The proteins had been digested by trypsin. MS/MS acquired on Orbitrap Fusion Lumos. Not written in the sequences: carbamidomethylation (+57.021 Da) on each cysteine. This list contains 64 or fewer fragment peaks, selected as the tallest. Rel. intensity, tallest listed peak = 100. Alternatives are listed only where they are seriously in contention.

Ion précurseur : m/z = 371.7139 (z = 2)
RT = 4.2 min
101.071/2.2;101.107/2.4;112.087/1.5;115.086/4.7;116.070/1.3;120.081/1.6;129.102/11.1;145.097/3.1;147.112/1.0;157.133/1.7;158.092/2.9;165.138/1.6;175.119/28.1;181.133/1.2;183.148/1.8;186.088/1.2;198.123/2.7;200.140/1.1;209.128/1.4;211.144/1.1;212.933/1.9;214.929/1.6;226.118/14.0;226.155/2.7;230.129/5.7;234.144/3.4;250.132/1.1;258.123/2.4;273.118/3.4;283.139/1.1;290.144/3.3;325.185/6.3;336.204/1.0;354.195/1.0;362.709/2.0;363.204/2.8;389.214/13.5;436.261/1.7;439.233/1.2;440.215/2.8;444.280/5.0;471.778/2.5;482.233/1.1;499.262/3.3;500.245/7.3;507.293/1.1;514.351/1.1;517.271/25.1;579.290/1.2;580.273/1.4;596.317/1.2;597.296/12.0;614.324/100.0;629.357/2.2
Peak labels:
147.112,y1+ +K
389.214,y4+ +GNA
517.271,y6+ +GA
614.324,y7+ +P
226.155,b2+ +KP
596.317,b7+
129.102,y1-H2O+
200.140,y2-H2O+
500.245,y6-NH3+
597.296,y7-NH3+
209.128,b2-NH3+
336.204,b4-H2O+
579.290,b7-NH3+
290.144,b7-NH3++
101.107,a1+
362.709,prec-H2O++
363.204,prec-NH3++
158.092,internal NA-CO
186.088,internal NA
226.118,internal PGA
283.139,internal PGAG
Best candidate: KPGAGNAK, 85%; or anything else, 15%
Chemical formula: C31H55N11O10
Calculated mass: 741.4133 Da
Precursor error: -0.1 ppm
Explained intensity: 67%
Backbone bonds with an ion: 4 of 7
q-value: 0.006
Observed mass: 741.413 Da
Stretches of unproven order: G3-A4, G5-A7